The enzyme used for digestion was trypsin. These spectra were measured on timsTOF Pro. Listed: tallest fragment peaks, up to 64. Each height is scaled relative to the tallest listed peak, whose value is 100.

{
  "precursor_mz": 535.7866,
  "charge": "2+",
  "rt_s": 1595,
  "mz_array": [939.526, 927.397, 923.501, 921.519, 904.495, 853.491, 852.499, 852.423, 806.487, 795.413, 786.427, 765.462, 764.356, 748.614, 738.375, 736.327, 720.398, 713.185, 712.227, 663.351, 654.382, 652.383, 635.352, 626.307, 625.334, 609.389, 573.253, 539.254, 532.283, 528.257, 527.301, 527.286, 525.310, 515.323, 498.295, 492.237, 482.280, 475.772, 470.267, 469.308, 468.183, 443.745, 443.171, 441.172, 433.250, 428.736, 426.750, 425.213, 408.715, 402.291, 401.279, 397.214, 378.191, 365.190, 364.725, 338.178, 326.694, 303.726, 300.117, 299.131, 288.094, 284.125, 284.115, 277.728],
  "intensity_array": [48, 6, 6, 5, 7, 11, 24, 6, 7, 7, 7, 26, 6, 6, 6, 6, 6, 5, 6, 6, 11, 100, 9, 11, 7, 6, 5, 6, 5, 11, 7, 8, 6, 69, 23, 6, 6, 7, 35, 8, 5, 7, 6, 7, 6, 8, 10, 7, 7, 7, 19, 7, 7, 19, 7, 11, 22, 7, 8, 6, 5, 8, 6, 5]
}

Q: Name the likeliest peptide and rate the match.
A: MSSLHNIIR
Assignment confidence: 99%
Also possible: none in contention

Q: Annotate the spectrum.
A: 288.094 = b3-18 | 326.694 = y5(2+) | 338.178 = int SLH | 365.190 = int LHN | 401.279 = y3 | 425.213 = int SSLH | 426.750 = y7(2+) | 470.267 = y8(2+) | 498.295 = y4-17 | 515.323 = y4 | 635.352 = y5-17 | 652.383 = y5 | 765.462 = y6 | 852.499 = y7 | 921.519 = y8-18 | 939.526 = y8

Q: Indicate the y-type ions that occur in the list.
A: y3, y4, y5, y6, y7 and y8.

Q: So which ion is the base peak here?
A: For m/z 652.383, the assignment is y5: the last 5 residues (HNIIR), charge 1+.

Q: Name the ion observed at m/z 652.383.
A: m/z 652.383, ion y5, the last 5 residues (HNIIR), charge 1+.

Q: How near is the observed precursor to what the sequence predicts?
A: The theoretical value, m/z 535.7924, yields a relative error of -10.8 ppm.